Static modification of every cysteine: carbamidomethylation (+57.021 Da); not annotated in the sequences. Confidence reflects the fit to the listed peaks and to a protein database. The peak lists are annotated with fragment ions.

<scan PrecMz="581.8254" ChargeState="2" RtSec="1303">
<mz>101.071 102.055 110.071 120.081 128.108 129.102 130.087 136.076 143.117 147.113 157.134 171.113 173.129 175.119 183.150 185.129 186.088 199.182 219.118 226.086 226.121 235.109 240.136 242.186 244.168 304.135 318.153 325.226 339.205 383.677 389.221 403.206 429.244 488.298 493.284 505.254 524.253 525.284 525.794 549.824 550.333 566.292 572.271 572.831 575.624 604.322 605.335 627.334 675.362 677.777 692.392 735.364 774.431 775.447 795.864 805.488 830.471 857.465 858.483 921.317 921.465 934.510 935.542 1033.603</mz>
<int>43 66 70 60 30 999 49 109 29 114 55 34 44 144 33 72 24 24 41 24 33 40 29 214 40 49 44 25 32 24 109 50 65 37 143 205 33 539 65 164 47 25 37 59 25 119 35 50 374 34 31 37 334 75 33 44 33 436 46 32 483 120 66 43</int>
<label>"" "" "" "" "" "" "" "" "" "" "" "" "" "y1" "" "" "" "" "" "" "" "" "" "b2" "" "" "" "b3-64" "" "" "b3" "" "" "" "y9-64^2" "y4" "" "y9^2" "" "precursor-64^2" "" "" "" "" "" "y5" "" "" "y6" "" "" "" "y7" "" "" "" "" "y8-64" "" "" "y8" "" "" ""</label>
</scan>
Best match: IKM[+15.9949]VAVGICR - 0.99
Error: +0.0 ppm
Share of listed intensity explained: 50%
Neutral mass: 1161.636 Da
Order not fixed by the main ion series: G7-C9

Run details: Organism: Homo sapiens. The fragments were produced by HCD.